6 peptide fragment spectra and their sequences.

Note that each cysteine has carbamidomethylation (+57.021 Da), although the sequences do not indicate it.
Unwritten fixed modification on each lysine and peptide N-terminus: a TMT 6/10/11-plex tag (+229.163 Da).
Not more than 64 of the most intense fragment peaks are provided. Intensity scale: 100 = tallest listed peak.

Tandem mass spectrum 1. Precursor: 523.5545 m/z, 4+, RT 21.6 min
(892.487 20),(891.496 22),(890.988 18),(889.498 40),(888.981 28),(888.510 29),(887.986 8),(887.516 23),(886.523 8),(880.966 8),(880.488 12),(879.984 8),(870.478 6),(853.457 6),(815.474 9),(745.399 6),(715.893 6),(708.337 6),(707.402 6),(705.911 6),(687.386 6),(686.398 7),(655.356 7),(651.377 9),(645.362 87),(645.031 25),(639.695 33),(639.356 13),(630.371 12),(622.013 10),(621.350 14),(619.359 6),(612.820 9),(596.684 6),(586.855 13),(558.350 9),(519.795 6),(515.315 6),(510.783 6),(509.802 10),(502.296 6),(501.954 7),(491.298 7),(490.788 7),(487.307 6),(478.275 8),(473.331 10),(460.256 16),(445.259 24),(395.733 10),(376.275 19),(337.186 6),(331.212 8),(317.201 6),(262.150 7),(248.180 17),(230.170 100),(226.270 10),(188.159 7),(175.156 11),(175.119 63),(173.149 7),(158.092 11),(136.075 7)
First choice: SQLQKEEEKER 99%
Modified residues: only the fixed ones; Monoisotopic mass: 2090.1940 Da; Precursor mass error: -2.4 ppm; Share of listed intensity explained: 35%; Protein: Centrosomal protein of 89 kDa (CEP89, Q96ST8); Residues: 522-532; Taxon: Homo sapiens; Precursor neutral mass: 2090.189 Da
Peak identities:
(892.487 20) <?>,(891.496 22) <?>,(890.988 18) <?>,(889.498 40) <?>,(888.981 28) <?>,(888.510 29) <?>,(887.986 8) <?>,(887.516 23) <?>,(886.523 8) <?>,(880.966 8) <?>,(880.488 12) <?>,(879.984 8) <?>,(870.478 6) <?>,(853.457 6) <?>,(815.474 9) <y9-NH3^2+>,(745.399 6) <?>,(715.893 6) <b8^2+>,(708.337 6) <?>,(707.402 6) <?>,(705.911 6) <?>,(687.386 6) <?>,(686.398 7) <b4>,(655.356 7) <?>,(651.377 9) <b7^2+>,(645.362 87) <?>,(645.031 25) <?>,(639.695 33) <b10^3+>,(639.356 13) <?>,(630.371 12) <?>,(622.013 10) <?>,(621.350 14) <?>,(619.359 6) <?>,(612.820 9) <?>,(596.684 6) <b9^3+>,(586.855 13) <b6^2+>,(558.350 9) <b3>,(519.795 6) <?>,(515.315 6) <?>,(510.783 6) <?>,(509.802 10) <?>,(502.296 6) <?>,(501.954 7) <?>,(491.298 7) <?>,(490.788 7) <?>,(487.307 6) <?>,(478.275 8) <?>,(473.331 10) <?>,(460.256 16) <y5^2+>,(445.259 24) <b2>,(395.733 10) <y4^2+>,(376.275 19) <?>,(337.186 6) <?>,(331.212 8) <y3^2+>,(317.201 6) <b1>,(262.150 7) <?>,(248.180 17) <?>,(230.170 100) <intact tag>,(226.270 10) <?>,(188.159 7) <?>,(175.156 11) <?>,(175.119 63) <y1>,(173.149 7) <?>,(158.092 11) <y1-NH3>,(136.075 7) <?>

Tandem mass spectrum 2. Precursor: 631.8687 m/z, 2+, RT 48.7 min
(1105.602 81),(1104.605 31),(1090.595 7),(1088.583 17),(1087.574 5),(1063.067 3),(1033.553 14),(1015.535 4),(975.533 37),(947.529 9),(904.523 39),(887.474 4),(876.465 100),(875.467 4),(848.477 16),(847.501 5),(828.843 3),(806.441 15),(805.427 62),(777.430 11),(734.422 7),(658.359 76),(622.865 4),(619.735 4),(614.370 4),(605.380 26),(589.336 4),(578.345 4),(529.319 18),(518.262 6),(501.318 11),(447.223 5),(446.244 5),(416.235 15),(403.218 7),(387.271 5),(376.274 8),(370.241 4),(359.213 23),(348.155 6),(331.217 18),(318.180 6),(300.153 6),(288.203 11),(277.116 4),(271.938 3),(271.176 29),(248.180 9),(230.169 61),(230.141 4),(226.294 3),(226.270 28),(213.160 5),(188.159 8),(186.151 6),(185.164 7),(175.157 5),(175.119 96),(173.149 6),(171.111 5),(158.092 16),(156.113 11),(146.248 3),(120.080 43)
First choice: EGLEFAVIR 99%
Modified residues: only the fixed ones; Monoisotopic mass: 1261.7233 Da; Precursor mass error: -0.4 ppm; Share of listed intensity explained: 69%; Protein: Pseudouridylate synthase 1 homolog (PUS1, Q9Y606); Residues: 275-283; Taxon: Homo sapiens; Precursor neutral mass: 1261.723 Da
Peak identities:
(1105.602 81) <?>,(1104.605 31) <?>,(1090.595 7) <?>,(1088.583 17) <?>,(1087.574 5) <?>,(1063.067 3) <?>,(1033.553 14) <?>,(1015.535 4) <?>,(975.533 37) <b7>,(947.529 9) <?>,(904.523 39) <y8>,(887.474 4) <?>,(876.465 100) <b6>,(875.467 4) <?>,(848.477 16) <?>,(847.501 5) <y7>,(828.843 3) <?>,(806.441 15) <?>,(805.427 62) <b5>,(777.430 11) <a5>,(734.422 7) <y6>,(658.359 76) <b4>,(622.865 4) <precursor-H2O^2+>,(619.735 4) <?>,(614.370 4) <?>,(605.380 26) <y5>,(589.336 4) <?>,(578.345 4) <?>,(529.319 18) <b3>,(518.262 6) <?>,(501.318 11) <a3>,(447.223 5) <internal GLEF>,(446.244 5) <?>,(416.235 15) <b2>,(403.218 7) <?>,(387.271 5) <y3>,(376.274 8) <?>,(370.241 4) <y3-NH3>,(359.213 23) <b1>,(348.155 6) <internal EFA>,(331.217 18) <a1>,(318.180 6) <internal FAV>,(300.153 6) <internal GLE>,(288.203 11) <y2>,(277.116 4) <internal EF>,(271.938 3) <?>,(271.176 29) <y2-NH3>,(248.180 9) <?>,(230.169 61) <intact tag>,(230.141 4) <?>,(226.294 3) <?>,(226.270 28) <?>,(213.160 5) <internal VI>,(188.159 8) <?>,(186.151 6) <?>,(185.164 7) <internal VI-CO>,(175.157 5) <?>,(175.119 96) <y1>,(173.149 6) <?>,(171.111 5) <internal GL>,(158.092 16) <y1-NH3>,(156.113 11) <?>,(146.248 3) <?>,(120.080 43) <Imm-F>

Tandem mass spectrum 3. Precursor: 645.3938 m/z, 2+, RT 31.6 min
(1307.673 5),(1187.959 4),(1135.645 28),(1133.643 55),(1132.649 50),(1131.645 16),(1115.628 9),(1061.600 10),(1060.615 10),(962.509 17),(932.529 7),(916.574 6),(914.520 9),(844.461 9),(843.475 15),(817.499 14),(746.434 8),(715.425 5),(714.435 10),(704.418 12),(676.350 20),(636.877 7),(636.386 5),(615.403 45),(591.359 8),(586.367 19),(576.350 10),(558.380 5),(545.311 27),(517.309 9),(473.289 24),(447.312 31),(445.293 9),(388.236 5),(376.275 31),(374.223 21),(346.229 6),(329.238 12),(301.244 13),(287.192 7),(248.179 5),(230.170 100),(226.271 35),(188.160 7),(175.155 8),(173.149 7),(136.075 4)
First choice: GSVLQEAK 99%
Modified residues: only the fixed ones; Monoisotopic mass: 1288.7756 Da; Precursor mass error: -2.0 ppm; Share of listed intensity explained: 44%; Precursor neutral mass: 1288.773 Da
Peak identities:
(1307.673 5) <?>,(1187.959 4) <?>,(1135.645 28) <?>,(1133.643 55) <?>,(1132.649 50) <?>,(1131.645 16) <?>,(1115.628 9) <?>,(1061.600 10) <?>,(1060.615 10) <?>,(962.509 17) <?>,(932.529 7) <?>,(916.574 6) <y6>,(914.520 9) <b7>,(844.461 9) <?>,(843.475 15) <b6>,(817.499 14) <y5>,(746.434 8) <?>,(715.425 5) <?>,(714.435 10) <b5>,(704.418 12) <y4>,(676.350 20) <?>,(636.877 7) <precursor-NH3^2+>,(636.386 5) <precursor-H2O^2+>,(615.403 45) <?>,(591.359 8) <?>,(586.367 19) <b4>,(576.350 10) <y3>,(558.380 5) <a4>,(545.311 27) <?>,(517.309 9) <?>,(473.289 24) <b3>,(447.312 31) <y2>,(445.293 9) <a3>,(388.236 5) <?>,(376.275 31) <y1>,(374.223 21) <b2>,(346.229 6) <a2>,(329.238 12) <?>,(301.244 13) <?>,(287.192 7) <b1>,(248.179 5) <?>,(230.170 100) <intact tag>,(226.271 35) <?>,(188.160 7) <?>,(175.155 8) <?>,(173.149 7) <?>,(136.075 4) <?>

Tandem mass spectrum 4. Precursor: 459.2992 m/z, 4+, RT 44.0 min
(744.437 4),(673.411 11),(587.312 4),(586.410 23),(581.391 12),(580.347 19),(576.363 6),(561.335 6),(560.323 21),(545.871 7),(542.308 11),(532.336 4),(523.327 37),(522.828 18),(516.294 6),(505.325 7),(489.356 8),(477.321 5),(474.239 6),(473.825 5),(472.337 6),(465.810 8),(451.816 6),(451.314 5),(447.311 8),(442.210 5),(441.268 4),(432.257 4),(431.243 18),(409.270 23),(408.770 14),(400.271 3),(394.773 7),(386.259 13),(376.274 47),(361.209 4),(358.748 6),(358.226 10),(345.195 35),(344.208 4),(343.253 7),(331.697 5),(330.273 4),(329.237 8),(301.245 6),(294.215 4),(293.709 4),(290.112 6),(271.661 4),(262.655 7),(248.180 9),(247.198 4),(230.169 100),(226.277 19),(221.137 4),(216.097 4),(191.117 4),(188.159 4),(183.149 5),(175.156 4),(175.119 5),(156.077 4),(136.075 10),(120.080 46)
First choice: QTTLAFKPIK 99%
Modified residues: only the fixed ones; Monoisotopic mass: 1833.1696 Da; Precursor mass error: -1.1 ppm; Share of listed intensity explained: 43%; Protein: DNA topoisomerase 2-alpha (TOP2A, P11388); Residues: 1277-1286; Taxon: Homo sapiens; Precursor neutral mass: 1833.168 Da
Peak identities:
(744.437 4) <b5>,(673.411 11) <b4>,(587.312 4) <?>,(586.410 23) <y3>,(581.391 12) <y6^2+>,(580.347 19) <?>,(576.363 6) <?>,(561.335 6) <?>,(560.323 21) <b3>,(545.871 7) <y5^2+>,(542.308 11) <b3-H2O>,(532.336 4) <?>,(523.327 37) <?>,(522.828 18) <?>,(516.294 6) <?>,(505.325 7) <?>,(489.356 8) <y2>,(477.321 5) <?>,(474.239 6) <?>,(473.825 5) <?>,(472.337 6) <y4^2+>,(465.810 8) <?>,(451.816 6) <?>,(451.314 5) <?>,(447.311 8) <?>,(442.210 5) <?>,(441.268 4) <b2-H2O>,(432.257 4) <?>,(431.243 18) <?>,(409.270 23) <?>,(408.770 14) <?>,(400.271 3) <?>,(394.773 7) <?>,(386.259 13) <?>,(376.274 47) <y1>,(361.209 4) <?>,(358.748 6) <?>,(358.226 10) <b1>,(345.195 35) <?>,(344.208 4) <?>,(343.253 7) <?>,(331.697 5) <?>,(330.273 4) <?>,(329.237 8) <?>,(301.245 6) <?>,(294.215 4) <?>,(293.709 4) <y3^2+>,(290.112 6) <?>,(271.661 4) <?>,(262.655 7) <?>,(248.180 9) <?>,(247.198 4) <?>,(230.169 100) <intact tag>,(226.277 19) <?>,(221.137 4) <?>,(216.097 4) <?>,(191.117 4) <?>,(188.159 4) <?>,(183.149 5) <?>,(175.156 4) <?>,(175.119 5) <?>,(156.077 4) <?>,(136.075 10) <?>,(120.080 46) <Imm-F>

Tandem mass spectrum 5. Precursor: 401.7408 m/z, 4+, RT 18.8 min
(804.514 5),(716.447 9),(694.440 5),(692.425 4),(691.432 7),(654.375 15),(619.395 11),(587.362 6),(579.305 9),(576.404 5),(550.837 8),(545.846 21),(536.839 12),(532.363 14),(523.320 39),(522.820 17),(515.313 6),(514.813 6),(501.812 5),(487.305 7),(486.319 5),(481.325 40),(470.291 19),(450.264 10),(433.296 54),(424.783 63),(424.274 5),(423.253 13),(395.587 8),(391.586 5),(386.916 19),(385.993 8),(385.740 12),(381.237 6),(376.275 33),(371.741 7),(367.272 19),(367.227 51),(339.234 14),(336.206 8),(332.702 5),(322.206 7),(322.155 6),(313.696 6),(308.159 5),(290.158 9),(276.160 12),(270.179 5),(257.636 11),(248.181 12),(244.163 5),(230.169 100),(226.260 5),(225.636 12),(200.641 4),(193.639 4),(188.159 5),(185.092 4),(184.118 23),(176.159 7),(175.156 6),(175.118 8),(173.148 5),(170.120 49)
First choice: HM[Oxidation]EIDKK 99%
Modified residues: oxidation on M2; Monoisotopic mass: 1602.9372 Da; Precursor mass error: -1.9 ppm; Share of listed intensity explained: 47%; Precursor neutral mass: 1602.934 Da
Peak identities:
(804.514 5) <?>,(716.447 9) <?>,(694.440 5) <?>,(692.425 4) <?>,(691.432 7) <?>,(654.375 15) <?>,(619.395 11) <?>,(587.362 6) <?>,(579.305 9) <b3-CH4SO>,(576.404 5) <?>,(550.837 8) <?>,(545.846 21) <y5^2+>,(536.839 12) <y5-H2O^2+>,(532.363 14) <?>,(523.320 39) <?>,(522.820 17) <?>,(515.313 6) <?>,(514.813 6) <?>,(501.812 5) <?>,(487.305 7) <?>,(486.319 5) <?>,(481.325 40) <y4^2+>,(470.291 19) <?>,(450.264 10) <b2-CH4SO>,(433.296 54) <?>,(424.783 63) <y3^2+>,(424.274 5) <?>,(423.253 13) <?>,(395.587 8) <?>,(391.586 5) <?>,(386.916 19) <?>,(385.993 8) <precursor-CH4SO^4+ isotope>,(385.740 12) <precursor-CH4SO^4+>,(381.237 6) <?>,(376.275 33) <y1>,(371.741 7) <?>,(367.272 19) <y2^2+>,(367.227 51) <b1>,(339.234 14) <a1>,(336.206 8) <?>,(332.702 5) <?>,(322.206 7) <?>,(322.155 6) <b3^2+>,(313.696 6) <?>,(308.159 5) <?>,(290.158 9) <?>,(276.160 12) <?>,(270.179 5) <?>,(257.636 11) <b2^2+>,(248.181 12) <?>,(244.163 5) <?>,(230.169 100) <intact tag>,(226.260 5) <?>,(225.636 12) <?>,(200.641 4) <?>,(193.639 4) <?>,(188.159 5) <?>,(185.092 4) <?>,(184.118 23) <b1^2+>,(176.159 7) <?>,(175.156 6) <?>,(175.118 8) <?>,(173.148 5) <?>,(170.120 49) <?>

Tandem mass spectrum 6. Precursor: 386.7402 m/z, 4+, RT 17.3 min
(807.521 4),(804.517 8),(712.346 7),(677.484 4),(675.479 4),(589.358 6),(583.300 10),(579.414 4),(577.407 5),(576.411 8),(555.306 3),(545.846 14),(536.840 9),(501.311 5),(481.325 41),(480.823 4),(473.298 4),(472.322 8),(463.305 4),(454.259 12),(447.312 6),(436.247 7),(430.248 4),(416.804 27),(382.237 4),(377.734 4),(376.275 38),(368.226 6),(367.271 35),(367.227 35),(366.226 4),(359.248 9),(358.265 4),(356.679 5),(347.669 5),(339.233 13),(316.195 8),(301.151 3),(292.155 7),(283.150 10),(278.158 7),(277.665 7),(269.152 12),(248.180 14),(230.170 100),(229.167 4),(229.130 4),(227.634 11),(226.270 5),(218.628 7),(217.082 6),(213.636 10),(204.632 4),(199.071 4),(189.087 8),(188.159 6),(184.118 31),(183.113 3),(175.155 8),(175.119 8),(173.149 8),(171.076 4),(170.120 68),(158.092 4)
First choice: HSEEVKK 99%
Modified residues: only the fixed ones; Monoisotopic mass: 1542.9338 Da; Precursor mass error: -1.4 ppm; Share of listed intensity explained: 65%; Protein: Centrosomal protein of 85 kDa (CEP85, Q6P2H3); Residues: 437-443; Taxon: Homo sapiens; Precursor neutral mass: 1542.932 Da
Peak identities:
(807.521 4) <?>,(804.517 8) <?>,(712.346 7) <b4>,(677.484 4) <?>,(675.479 4) <?>,(589.358 6) <y6^2+>,(583.300 10) <b3>,(579.414 4) <?>,(577.407 5) <?>,(576.411 8) <?>,(555.306 3) <a3>,(545.846 14) <y5^2+>,(536.840 9) <y5-H2O^2+>,(501.311 5) <?>,(481.325 41) <y4^2+>,(480.823 4) <?>,(473.298 4) <?>,(472.322 8) <y4-H2O^2+>,(463.305 4) <?>,(454.259 12) <b2>,(447.312 6) <?>,(436.247 7) <b2-H2O>,(430.248 4) <?>,(416.804 27) <y3^2+>,(382.237 4) <precursor-H2O^4+>,(377.734 4) <?>,(376.275 38) <y1>,(368.226 6) <?>,(367.271 35) <y2^2+>,(367.227 35) <b1>,(366.226 4) <?>,(359.248 9) <y1-NH3>,(358.265 4) <y1-H2O>,(356.679 5) <b4^2+>,(347.669 5) <b4-H2O^2+>,(339.233 13) <a1>,(316.195 8) <?>,(301.151 3) <?>,(292.155 7) <b3^2+>,(283.150 10) <b3-H2O^2+>,(278.158 7) <?>,(277.665 7) <?>,(269.152 12) <?>,(248.180 14) <?>,(230.170 100) <intact tag>,(229.167 4) <?>,(229.130 4) <?>,(227.634 11) <b2^2+>,(226.270 5) <?>,(218.628 7) <b2-H2O^2+>,(217.082 6) <internal SE>,(213.636 10) <?>,(204.632 4) <?>,(199.071 4) <internal SE-H2O>,(189.087 8) <internal SE-CO>,(188.159 6) <?>,(184.118 31) <b1^2+>,(183.113 3) <?>,(175.155 8) <?>,(175.119 8) <?>,(173.149 8) <?>,(171.076 4) <?>,(170.120 68) <?>,(158.092 4) <?>

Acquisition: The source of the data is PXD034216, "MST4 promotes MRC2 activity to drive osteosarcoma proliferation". Sampled organism(s): Homo sapiens. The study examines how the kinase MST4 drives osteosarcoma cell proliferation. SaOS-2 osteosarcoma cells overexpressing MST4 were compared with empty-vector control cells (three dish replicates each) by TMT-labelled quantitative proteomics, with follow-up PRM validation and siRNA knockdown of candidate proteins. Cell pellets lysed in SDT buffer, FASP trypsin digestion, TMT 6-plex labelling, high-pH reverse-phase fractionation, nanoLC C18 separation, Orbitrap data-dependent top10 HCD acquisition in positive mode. Protein cleavage by trypsin. Instrument = Orbitrap Fusion; fragmentation = HCD.